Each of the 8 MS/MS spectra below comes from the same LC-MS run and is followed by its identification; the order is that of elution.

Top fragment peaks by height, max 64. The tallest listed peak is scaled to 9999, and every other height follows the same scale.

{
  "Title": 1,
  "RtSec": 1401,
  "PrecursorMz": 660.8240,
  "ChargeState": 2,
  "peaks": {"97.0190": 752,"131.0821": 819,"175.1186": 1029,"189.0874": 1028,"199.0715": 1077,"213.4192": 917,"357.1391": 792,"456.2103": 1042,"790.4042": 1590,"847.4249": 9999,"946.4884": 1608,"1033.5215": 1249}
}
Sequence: ASESVGGTQTVER (confidence 0.90)
Monoisotopic mass: 1319.6317 Da | Protein: IclR family transcriptional regulator (F6W70_14975, A0AAD3X1U8)
Explained peaks: 847.4249 = y8, 946.4884 = y9, 790.4042 = y7, 1033.5215 = y10, 456.2103 = b5-H2O, 175.1186 = y1, 131.0821 = a2, 357.1391 = b4-H2O

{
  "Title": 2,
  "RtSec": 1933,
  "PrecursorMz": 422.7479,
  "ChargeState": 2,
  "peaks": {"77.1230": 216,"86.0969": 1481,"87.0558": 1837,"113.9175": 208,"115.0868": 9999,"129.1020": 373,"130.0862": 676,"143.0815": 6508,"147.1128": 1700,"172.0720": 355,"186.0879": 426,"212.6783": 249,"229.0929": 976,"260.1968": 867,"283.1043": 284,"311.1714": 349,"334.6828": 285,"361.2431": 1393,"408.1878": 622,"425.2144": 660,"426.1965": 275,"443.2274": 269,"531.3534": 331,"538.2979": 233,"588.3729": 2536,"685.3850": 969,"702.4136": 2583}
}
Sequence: AANGGLTIK (confidence 0.99)
Monoisotopic mass: 843.4814 Da
Explained peaks: 115.0868 = a2, 143.0815 = b2, 702.4136 = y7, 588.3729 = y6, 87.0558 = immonium N, 147.1128 = y1, 86.0969 = immonium L/I, 361.2431 = y3, 229.0929 = internal NGG, 685.3850 = y7-NH3, 260.1968 = y2, 130.0862 = y1-NH3, 186.0879 = internal AN, 129.1020 = y1-H2O, 172.0720 = internal NG, 531.3534 = y5

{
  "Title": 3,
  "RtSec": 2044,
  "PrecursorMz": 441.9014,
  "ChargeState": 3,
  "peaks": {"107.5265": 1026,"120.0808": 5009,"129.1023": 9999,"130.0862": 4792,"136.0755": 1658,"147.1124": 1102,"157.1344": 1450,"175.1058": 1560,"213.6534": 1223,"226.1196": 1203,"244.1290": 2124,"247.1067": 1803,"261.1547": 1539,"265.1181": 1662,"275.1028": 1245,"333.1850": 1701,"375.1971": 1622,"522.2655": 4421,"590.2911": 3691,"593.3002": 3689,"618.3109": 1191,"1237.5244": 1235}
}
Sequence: TTDKATLAFNNK (confidence 0.99)
Monoisotopic mass: 1322.6830 Da
Explained peaks: 129.1023 = y1-H2O, 120.0808 = immonium F, 130.0862 = y1-NH3, 522.2655 = y4, 593.3002 = y5, 244.1290 = y2-NH3, 375.1971 = y3, 175.1058 = a2, 261.1547 = y2, 618.3109 = b6, 147.1124 = y1

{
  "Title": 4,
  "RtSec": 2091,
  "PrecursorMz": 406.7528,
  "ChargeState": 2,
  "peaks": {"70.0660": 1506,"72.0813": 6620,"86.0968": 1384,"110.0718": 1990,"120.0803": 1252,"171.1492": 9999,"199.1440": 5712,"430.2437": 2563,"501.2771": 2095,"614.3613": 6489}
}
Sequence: VVLAPSAR (confidence 0.90)
Monoisotopic mass: 811.4916 Da
Explained peaks: 171.1492 = a2, 72.0813 = immonium V, 614.3613 = y6, 199.1440 = b2, 430.2437 = y4, 501.2771 = y5, 70.0660 = immonium P, 86.0968 = immonium L/I

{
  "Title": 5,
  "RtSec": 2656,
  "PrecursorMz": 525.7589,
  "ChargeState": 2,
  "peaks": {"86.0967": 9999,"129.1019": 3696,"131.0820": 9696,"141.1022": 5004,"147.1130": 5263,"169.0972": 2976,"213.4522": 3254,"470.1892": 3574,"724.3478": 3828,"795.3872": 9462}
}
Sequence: ASPAADDYLK (confidence 0.90)
Monoisotopic mass: 1049.5029 Da
Explained peaks: 86.0967 = immonium L/I, 131.0820 = a2, 795.3872 = y7, 147.1130 = y1, 141.1022 = internal PA-CO, 724.3478 = y6, 129.1019 = y1-H2O, 470.1892 = internal PAADD, 169.0972 = internal PA

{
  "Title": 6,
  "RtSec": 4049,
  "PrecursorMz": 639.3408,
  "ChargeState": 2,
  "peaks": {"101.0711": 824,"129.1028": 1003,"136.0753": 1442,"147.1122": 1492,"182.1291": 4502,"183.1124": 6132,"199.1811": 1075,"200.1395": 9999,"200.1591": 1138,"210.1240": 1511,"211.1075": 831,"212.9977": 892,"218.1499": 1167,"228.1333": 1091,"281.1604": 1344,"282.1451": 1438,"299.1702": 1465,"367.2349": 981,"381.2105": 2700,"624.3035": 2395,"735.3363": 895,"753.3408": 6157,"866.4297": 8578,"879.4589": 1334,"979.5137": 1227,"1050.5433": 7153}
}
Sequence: QVALLEQDYAK (confidence 0.99)
Monoisotopic mass: 1276.6663 Da | Protein: Translation elongation factor Ts (tsf, A0ACD4B1G6)
Explained peaks: 200.1395 = a2, 866.4297 = y7, 1050.5433 = y9, 753.3408 = y6, 381.2105 = y3, 624.3035 = y5, 210.1240 = b2-H2O, 147.1122 = y1, 299.1702 = b3, 136.0753 = immonium Y, 282.1451 = b3-NH3, 281.1604 = b3-H2O, 879.4589 = b8-H2O, 979.5137 = y8, 218.1499 = y2, 228.1333 = b2, 129.1028 = y1-H2O, 735.3363 = y6-H2O, 211.1075 = b2-NH3, 101.0711 = a1

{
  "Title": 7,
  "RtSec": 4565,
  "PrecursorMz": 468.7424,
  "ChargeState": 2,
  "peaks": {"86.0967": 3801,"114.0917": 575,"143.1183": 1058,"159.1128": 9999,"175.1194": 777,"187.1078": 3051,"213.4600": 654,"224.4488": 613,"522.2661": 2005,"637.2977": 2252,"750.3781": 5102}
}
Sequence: SVLDEFAR (confidence 0.99)
Monoisotopic mass: 935.4712 Da | Protein: ABC transporter ATP-binding protein (NMQ05_06235, A0ACD4B9D9)
Explained peaks: 159.1128 = a2, 750.3781 = y6, 86.0967 = immonium L/I, 187.1078 = b2, 637.2977 = y5, 522.2661 = y4, 175.1194 = y1

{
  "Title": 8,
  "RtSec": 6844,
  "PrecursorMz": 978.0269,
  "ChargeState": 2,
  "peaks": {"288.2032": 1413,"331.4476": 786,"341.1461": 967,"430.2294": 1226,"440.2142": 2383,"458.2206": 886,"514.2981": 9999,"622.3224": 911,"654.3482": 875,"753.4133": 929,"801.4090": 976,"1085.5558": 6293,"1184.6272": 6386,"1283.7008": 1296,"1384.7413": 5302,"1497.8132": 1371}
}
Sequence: AGETVITVVGNLTADPELR (confidence 0.90)
Monoisotopic mass: 1954.0371 Da
Explained peaks: 514.2981 = y4, 1184.6272 = y11, 1085.5558 = y10, 1384.7413 = y13, 440.2142 = b5-H2O, 288.2032 = y2, 1497.8132 = y14, 1283.7008 = y12, 430.2294 = a5, 801.4090 = y7, 341.1461 = b4-H2O, 753.4133 = b8-H2O, 458.2206 = b5, 654.3482 = b7-H2O

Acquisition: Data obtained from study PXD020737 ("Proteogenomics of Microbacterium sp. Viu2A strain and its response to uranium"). Sample species: Microbacterium sp. Proteins separated briefly by SDS-PAGE, excised as polyacrylamide bands, trypsin-digested; peptides analysed by nanoLC-MS/MS on a Q Exactive HF with a 180-min gradient. Enzymatic digestion was performed using trypsin. The peptides were measured on Q Exactive HF.